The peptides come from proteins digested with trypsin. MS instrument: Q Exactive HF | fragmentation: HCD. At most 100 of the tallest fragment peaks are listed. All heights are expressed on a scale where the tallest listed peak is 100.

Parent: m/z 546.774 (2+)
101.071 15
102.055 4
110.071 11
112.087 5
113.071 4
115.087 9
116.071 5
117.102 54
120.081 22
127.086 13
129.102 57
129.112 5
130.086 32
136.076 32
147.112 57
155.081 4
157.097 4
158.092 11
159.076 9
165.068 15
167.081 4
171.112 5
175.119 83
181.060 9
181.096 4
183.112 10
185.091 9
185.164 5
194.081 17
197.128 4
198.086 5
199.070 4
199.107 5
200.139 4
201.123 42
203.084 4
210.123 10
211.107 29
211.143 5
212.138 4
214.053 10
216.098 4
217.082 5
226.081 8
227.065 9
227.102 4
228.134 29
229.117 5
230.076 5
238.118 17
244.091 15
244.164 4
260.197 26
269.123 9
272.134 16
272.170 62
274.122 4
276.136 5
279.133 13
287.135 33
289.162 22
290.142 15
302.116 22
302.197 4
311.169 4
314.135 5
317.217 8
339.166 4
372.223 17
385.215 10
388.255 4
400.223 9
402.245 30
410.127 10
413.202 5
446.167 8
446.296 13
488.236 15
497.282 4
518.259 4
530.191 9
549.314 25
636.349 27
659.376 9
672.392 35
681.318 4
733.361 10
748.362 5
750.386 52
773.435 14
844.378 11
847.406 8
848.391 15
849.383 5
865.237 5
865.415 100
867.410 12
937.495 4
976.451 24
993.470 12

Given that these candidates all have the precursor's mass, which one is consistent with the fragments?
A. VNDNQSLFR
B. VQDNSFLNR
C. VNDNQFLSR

Answer: B

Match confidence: near certain, 99%
Fragment assignments: 101.071 = imm. Q, 112.087 = imm. R-NH3, 120.081 = imm. F, 129.112 = imm. R, 158.092 = y1-NH3, 175.119 = y1, 200.139 = a2, 210.123 = b2-H2O, 211.107 = b2-NH3, 228.134 = b2, 272.134 = y2-NH3, 289.162 = y2, 385.215 = y3-NH3, 402.245 = y3, 488.236 = y8-H2O++, 549.314 = y4, 636.349 = y5, 733.361 = y6-NH3, 750.386 = y6, 847.406 = y7-H2O, 848.391 = y7-NH3, 865.415 = y7, 976.451 = y8-NH3, 993.470 = y8